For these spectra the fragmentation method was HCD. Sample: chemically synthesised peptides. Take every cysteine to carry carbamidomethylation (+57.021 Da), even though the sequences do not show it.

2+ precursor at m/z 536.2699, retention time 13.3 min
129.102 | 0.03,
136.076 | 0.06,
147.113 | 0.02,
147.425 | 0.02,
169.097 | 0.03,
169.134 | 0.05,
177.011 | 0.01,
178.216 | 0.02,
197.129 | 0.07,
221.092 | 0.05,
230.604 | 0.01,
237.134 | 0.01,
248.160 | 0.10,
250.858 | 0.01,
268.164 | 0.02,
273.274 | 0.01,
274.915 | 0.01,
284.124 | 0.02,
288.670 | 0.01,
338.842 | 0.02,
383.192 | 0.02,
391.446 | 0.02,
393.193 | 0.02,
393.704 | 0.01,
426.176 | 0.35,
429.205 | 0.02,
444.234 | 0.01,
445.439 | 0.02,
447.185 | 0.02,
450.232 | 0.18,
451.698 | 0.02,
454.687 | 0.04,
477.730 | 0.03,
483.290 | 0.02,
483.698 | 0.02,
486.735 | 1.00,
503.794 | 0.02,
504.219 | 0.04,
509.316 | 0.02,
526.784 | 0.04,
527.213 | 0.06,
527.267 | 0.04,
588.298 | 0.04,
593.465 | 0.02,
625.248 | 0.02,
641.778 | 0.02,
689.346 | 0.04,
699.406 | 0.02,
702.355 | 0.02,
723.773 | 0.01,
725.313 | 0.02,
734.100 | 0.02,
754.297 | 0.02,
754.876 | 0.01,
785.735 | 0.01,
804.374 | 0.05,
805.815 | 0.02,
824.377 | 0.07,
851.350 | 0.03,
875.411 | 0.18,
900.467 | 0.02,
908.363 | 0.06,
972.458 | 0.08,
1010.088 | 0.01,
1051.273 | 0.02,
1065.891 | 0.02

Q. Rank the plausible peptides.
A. VPADTPQDTK (99%)

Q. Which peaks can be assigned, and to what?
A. y1-H2O+ = 129.102, y1+ = 147.113, internal PA = 169.097, a2+ = 169.134, b2+ = 197.129, y2+ = 248.160, b3+ = 268.164, internal PAD = 284.124, b4+ = 383.192, y8-H2O++ = 429.205, y9-H2O++ = 477.730, y9++ = 486.735, prec-H2O++ = 527.267, y5+ = 588.298, y6+ = 689.346, y7+ = 804.374, b8+ = 824.377, y8+ = 875.411, y9+ = 972.458